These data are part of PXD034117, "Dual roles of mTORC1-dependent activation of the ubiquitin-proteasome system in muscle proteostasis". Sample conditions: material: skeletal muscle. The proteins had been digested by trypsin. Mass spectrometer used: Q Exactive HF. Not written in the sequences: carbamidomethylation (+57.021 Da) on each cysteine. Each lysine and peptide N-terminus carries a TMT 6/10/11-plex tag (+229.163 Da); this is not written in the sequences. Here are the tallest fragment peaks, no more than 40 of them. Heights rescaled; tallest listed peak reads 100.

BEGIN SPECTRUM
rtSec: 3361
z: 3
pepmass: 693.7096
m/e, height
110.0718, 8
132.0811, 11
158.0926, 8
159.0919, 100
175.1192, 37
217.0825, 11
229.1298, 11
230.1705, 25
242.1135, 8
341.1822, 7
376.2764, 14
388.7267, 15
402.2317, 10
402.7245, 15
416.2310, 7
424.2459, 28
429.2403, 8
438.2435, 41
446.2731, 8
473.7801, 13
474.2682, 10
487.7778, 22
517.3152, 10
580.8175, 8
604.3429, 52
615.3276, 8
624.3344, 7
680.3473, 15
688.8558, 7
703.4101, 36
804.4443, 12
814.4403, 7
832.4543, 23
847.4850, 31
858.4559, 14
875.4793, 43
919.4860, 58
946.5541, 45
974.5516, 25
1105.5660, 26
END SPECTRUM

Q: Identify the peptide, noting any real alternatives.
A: RETSTAVWSEVSATVAR [high, 99%]

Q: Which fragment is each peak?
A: 158.0926 (y1-NH3) | 159.0919 (immonium W) | 175.1192 (y1) | 217.0825 (internal SE) | 229.1298 (y2-NH3) | 230.1705 (cleaved tag) | 402.7245 (b5^2) | 438.2435 (b6^2) | 446.2731 (y4) | 487.7778 (b7^2) | 517.3152 (y5) | 580.8175 (b8^2) | 604.3429 (y6) | 615.3276 (b9-H2O^2) | 624.3344 (b9^2) | 680.3473 (b10-NH3^2) | 688.8558 (b10^2) | 703.4101 (y7) | 804.4443 (b5) | 814.4403 (y8-H2O) | 832.4543 (y8) | 847.4850 (a6) | 858.4559 (b6-NH3) | 875.4793 (b6) | 919.4860 (y9) | 946.5541 (a7) | 974.5516 (b7) | 1105.5660 (y10)

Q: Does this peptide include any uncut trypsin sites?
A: The sequence shows 1: after R1.

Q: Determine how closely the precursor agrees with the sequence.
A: The m/z calculates to 693.7059, so the error is +5.3 ppm.

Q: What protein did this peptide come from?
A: Titin (Ttn, A2ASS6), residues 28399 to 28415.